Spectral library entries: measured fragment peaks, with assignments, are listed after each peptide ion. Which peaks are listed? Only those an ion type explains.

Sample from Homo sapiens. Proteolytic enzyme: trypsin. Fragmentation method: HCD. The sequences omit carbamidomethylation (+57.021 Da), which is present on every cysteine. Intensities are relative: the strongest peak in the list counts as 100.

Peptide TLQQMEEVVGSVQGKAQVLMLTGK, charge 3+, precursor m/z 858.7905
    187.144   100 a2
    1053.065   58 y20²⁺ iso1
    215.140   50 b2
    987.045   49 y19²⁺
    1117.086   43 y21²⁺ iso1
    808.466   40 y16²⁺
    1052.556   39 y20²⁺
    129.103   36 y1-H2O
    201.124   35 y4-NH3²⁺
    147.113   31 y1
    343.199   26 b3
    922.507   25 y18²⁺
    1116.593   24 y21²⁺
    305.181   14 y3
    549.307   14 y5
    1145.685   12 y11
    186.124   12 y2-H2O
    960.547   12 y9
    959.456   11 b8
    758.927   11 y15²⁺
    1172.112   11 y22-NH3²⁺
    1108.086   11 y21-NH3²⁺
Estimated confidence: near certain

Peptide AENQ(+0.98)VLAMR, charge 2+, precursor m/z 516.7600
    490.280   100 y4
    832.434   99 y7
    589.349   76 y5
    173.092   52 a2
    377.196   43 y3
    175.119   41 y1
    201.087   36 b2
    718.391   36 y6
    244.092   30 internal EN
    226.082   20 internal EN-H2O
    815.410   17 y7-NH3
    343.162   16 internal NQ(+0.98)V
    306.159   14 y2
    216.098   12 internal EN-CO
    315.131   12 b3
    360.171   9 y3-NH3
    944.450   9 y8-NH3
    157.133   8 internal LA-CO
    943.464   8 y8-H2O
    289.133   8 y2-NH3
    444.170   7 b4
    158.092   7 y1-NH3
    473.251   7 y4-NH3
    213.159   6 internal VL
    185.165   6 internal VL-CO
    185.129   5 internal LA
Estimated confidence: near certain

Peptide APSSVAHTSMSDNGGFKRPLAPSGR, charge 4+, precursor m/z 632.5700
    787.055   100 y23³⁺
    614.807   81 y24⁴⁺
    615.057   59 y24⁴⁺ iso1
    939.463   42 y18²⁺
    141.102   29 a2
    678.878   27 y13²⁺
    758.039   27 y22³⁺
    672.332   26 y19³⁺
    888.941   25 y17²⁺
    621.858   24 y12²⁺
    845.431   24 y16²⁺
    779.910   23 y15²⁺
    819.405   19 y24³⁺
    169.097   19 b2
    736.394   18 y14²⁺
    628.314   17 precursor-NH3⁴⁺
    628.563   16 precursor-NH3⁴⁺ iso1
    590.545   14 y23⁴⁺
    696.017   12 y20³⁺
    110.071   7 immonium H
    729.036   7 y21³⁺
    1007.991   6 y19²⁺
    452.920   6 y13³⁺
Estimated confidence: very likely

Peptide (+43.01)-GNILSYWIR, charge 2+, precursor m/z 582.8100
    837.461   100 y6
    724.376   77 y5
    215.077   60 b2
    300.166   38 a3
    175.119   33 y1
    328.161   29 b3
    637.344   16 y4
    136.076   14 immonium Y
    288.202   14 y2
    474.283   10 y3
    159.092   8 immonium W
    271.179   8 y2-NH3
    158.091   4 y1-NH3
Estimated confidence: near certain